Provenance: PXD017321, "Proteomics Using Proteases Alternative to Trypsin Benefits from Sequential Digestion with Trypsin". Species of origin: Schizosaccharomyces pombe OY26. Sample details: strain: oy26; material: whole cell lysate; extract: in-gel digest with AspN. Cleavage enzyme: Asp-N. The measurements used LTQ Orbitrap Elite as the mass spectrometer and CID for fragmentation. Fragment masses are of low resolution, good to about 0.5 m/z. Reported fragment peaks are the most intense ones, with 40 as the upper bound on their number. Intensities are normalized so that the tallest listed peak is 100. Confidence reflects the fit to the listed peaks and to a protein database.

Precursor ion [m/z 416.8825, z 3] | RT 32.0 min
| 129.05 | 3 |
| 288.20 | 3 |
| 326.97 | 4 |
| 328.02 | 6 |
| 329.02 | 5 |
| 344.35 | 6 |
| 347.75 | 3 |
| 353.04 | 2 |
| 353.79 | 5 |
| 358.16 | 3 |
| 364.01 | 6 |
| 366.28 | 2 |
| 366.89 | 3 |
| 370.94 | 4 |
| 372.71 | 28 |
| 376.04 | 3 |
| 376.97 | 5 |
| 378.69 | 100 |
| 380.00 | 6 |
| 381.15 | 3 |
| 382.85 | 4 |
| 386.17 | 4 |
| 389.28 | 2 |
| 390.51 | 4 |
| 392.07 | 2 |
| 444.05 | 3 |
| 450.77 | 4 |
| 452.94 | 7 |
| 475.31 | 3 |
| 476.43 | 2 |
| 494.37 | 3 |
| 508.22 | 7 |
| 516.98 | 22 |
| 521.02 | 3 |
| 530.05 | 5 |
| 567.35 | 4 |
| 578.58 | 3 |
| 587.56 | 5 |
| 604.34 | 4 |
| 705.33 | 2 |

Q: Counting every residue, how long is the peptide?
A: It contains 11 residues.

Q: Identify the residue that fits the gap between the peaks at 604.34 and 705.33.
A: The match is threonine (T): gap 100.99, residue mass 101.05.

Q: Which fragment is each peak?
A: y(4) = 475.31; y(5) = 604.34; y(6) = 705.33; y(8)(2+) = 452.94; y(9)(2+) = 516.98; y(10)(2+) = 567.35; b(9)(2+) = 494.37; y(10)-H2O(3+) = 372.71; y(10)(3+) or b(7)-H2O(2+) = 378.69

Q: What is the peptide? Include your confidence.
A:
1. DTKKATERGWG - 0.99

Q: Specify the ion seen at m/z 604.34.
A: The ion y(5) accounts for m/z 604.34: the last 5 residues (ERGWG), charge 1+.